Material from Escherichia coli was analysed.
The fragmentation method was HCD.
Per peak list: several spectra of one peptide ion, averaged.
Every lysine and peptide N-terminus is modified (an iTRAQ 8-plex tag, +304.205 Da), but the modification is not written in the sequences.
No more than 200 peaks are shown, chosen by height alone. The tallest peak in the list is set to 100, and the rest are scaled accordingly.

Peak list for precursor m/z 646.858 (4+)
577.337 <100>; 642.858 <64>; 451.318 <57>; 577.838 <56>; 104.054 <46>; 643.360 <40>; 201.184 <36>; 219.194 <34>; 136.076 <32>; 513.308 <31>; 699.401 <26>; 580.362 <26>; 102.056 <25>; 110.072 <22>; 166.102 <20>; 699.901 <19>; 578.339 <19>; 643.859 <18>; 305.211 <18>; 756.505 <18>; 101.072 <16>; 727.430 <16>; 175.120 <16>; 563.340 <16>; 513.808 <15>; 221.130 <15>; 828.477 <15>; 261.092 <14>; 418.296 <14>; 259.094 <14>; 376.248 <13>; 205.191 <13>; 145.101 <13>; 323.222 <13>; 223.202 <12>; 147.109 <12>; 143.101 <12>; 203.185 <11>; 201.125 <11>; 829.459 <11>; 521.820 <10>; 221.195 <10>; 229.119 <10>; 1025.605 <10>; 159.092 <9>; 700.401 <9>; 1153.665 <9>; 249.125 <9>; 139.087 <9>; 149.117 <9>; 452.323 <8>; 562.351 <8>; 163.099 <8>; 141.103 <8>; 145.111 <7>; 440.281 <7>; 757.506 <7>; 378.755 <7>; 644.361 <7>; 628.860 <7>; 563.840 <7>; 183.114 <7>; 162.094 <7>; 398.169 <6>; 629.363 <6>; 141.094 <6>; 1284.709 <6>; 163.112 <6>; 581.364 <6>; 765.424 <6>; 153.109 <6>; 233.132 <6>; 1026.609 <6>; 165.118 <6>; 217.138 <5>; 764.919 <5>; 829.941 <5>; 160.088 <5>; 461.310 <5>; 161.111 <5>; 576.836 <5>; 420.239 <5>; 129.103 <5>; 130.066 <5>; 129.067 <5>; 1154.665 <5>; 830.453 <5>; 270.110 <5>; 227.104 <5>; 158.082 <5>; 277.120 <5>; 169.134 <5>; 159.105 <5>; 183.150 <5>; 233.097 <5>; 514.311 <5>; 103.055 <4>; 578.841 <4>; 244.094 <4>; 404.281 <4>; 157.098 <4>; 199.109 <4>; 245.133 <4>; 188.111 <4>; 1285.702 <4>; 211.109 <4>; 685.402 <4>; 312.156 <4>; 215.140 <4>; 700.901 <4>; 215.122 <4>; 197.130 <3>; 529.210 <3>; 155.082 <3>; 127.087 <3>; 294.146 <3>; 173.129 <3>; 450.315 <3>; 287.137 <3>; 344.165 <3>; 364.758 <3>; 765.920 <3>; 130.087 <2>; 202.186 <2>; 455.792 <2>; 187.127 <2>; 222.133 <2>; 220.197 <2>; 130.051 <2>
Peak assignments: y1 +K = 451.318 | y2 +E = 580.362 | y3 +F = 727.430 | y4 +T = 828.477 | b1 +R = 461.310 | b4 +PVV = 756.505 | b4^2+ = 378.755 | b6^2+ +PG = 455.792 | b7 +D = 1025.605 | b7^2+ = 513.308 | b8 +Q = 1153.665 | b8^2+ = 577.337 | b9 +M = 1284.709 | b9^2+ = 642.858 | b10^2+ +I = 699.401 | b11^2+ +M = 764.919 | y2-18 = 562.351 | y2-17 = 563.340 | internal PG-28 = 127.087 | internal PG = 155.082 | internal PV-28 = 169.134 | internal VT-28 = 173.129 | internal VT-18 = 183.114 | internal PV = 197.130 | internal VT = 201.125 | internal EV-18 = 211.109 | internal MI-28 = 217.138 | internal TF-28 = 221.130 | internal EV = 229.119 | internal ME-28 = 233.097 | internal DQ = 244.094 | internal MI = 245.133 | internal TF = 249.125 | internal ME = 261.092 | internal PGD = 270.110 | internal FE = 277.120 | internal PGDQ = 398.169 | internal PGDQM = 529.210 | Q immonium = 101.072 | E immonium = 102.056 | M immonium = 104.054 | intact tag = 305.211 | internal TF-28 M+1 = 222.133 | y1 M+1 = 452.323 | b7^2+ M+1 = 513.808 | b7^2+ M+2 = 514.311 | b8^2+ M+1 = 577.838 | b8^2+ M+2 = 578.339 | b8^2+ M+3 = 578.841 | y2 M+1 = 581.364 | b9^2+ M+1 = 643.360 | b9^2+ M+2 = 643.859 | b9^2+ M+3 = 644.361 | b10^2+ M+1 = 699.901 | b10^2+ M+2 = 700.401 | b10^2+ M+3 = 700.901 | b4 M+1 = 757.506 | b11^2+ M+1 = 765.424 | b11^2+ M+2 = 765.920 | b7 M+1 = 1026.609 | b8 M+1 = 1154.665 | b9 M+1 = 1285.702
Top hit: RPVVPGDQMIMEVTFEK, 99%
Chemical formula: C101[13C]14H190N28[15N]2O32S2
Matched intensity: 62%
Cleavages seen: 12 of 16
Protein match: 3-hydroxyacyl-[acyl-carrier-protein] dehydratase FabZ (fabZ, P0A6Q6)
Protein positions: 103-119
Stretches of unproven order: P2-V4, P5-G6, E12-V13